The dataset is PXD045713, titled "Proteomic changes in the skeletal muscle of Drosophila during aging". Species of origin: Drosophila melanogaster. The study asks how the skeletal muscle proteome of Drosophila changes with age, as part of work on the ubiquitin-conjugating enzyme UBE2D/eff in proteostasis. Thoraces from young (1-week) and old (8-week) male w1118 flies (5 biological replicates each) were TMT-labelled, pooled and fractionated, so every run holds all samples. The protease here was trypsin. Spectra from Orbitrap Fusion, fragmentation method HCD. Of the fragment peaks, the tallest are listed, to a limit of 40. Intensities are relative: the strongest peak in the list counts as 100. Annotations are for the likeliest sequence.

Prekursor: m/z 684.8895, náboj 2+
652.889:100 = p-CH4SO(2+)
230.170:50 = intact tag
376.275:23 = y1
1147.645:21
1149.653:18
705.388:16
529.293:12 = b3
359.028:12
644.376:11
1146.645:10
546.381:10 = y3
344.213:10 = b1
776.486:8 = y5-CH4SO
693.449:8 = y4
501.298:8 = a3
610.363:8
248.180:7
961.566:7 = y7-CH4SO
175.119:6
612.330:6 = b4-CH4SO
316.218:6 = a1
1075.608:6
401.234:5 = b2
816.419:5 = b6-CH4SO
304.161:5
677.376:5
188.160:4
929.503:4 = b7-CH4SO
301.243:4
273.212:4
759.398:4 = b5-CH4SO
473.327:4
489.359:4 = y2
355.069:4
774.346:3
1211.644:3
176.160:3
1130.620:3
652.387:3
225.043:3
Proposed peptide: [TMT6plex]-NGQM[Oxidation]FGLK[TMT6plex]
Certainty: confident
Modified residues: a TMT 6/10/11-plex tag on the N-terminus, oxidation on M4 and a TMT 6/10/11-plex tag on K8
Explained intensity: 62%
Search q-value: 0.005
From protein: Papilin (Ppn, Q868Z9)
Neutral mass: 1367.764 Da
Stretches of unproven order: none